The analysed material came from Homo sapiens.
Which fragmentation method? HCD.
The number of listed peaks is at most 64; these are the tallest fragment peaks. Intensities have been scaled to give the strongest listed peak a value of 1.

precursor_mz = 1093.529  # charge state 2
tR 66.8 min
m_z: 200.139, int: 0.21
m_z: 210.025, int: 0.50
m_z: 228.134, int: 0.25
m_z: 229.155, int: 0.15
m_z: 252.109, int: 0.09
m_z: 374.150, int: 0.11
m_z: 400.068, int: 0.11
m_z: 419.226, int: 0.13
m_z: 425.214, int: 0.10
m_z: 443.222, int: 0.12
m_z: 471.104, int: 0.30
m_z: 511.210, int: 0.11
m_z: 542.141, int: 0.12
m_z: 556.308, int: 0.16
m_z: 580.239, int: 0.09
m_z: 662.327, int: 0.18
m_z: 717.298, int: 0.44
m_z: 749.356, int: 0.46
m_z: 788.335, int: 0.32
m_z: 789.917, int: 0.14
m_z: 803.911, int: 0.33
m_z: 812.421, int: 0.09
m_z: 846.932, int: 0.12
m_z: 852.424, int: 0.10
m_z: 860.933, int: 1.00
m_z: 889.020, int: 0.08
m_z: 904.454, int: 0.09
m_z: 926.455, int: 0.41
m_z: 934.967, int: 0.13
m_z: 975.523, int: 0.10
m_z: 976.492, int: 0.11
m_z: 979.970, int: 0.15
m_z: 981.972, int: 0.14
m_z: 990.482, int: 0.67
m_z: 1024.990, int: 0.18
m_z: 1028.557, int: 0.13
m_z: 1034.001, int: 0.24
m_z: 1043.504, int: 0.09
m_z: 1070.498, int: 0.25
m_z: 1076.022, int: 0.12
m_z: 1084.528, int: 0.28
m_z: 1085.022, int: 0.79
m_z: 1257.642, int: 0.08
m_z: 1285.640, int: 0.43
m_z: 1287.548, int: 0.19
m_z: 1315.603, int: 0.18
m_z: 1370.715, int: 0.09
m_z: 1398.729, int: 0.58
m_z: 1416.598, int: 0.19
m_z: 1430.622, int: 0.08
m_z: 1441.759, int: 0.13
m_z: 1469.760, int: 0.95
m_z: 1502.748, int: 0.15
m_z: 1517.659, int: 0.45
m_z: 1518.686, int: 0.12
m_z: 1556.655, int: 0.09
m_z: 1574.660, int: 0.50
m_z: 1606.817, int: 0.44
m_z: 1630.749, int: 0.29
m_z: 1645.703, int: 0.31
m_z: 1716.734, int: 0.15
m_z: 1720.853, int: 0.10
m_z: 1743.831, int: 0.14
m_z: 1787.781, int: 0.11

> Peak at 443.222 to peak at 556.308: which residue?
The separation is 113.086, consistent with leucine or isoleucine (L/I) at residue mass 113.084.

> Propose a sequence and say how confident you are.
1. NLSQILSDREEIAHNMQST (prob. 0.99)

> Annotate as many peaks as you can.
200.139 = a2 | 228.134 = b2 | 252.109 = int. HN | 374.150 = int. NMQ | 425.214 = b4-H2O | 443.222 = b4 | 511.210 = int. HNMQ | 556.308 = b5 | 580.239 = y5 | 717.298 = y6 | 788.335 = y7 | 803.911 = b14++ | 852.424 = b15-NH3++ | 860.933 = b15++ | 926.455 = b16++ | 979.970 = y17++ | 981.972 = b17-NH3++ | 990.482 = b17++ | 1024.990 = b18-H2O++ | 1034.001 = b18++ | 1084.528 = prec-H2O++ | 1085.022 = prec-NH3++ | 1257.642 = a11 | 1285.640 = b11 | 1315.603 = y11 | 1398.729 = b12 | 1430.622 = y12 | 1441.759 = a13 | 1469.760 = b13 | 1517.659 = y13 | 1606.817 = b14 | 1630.749 = y14 | 1720.853 = b15 | 1743.831 = y15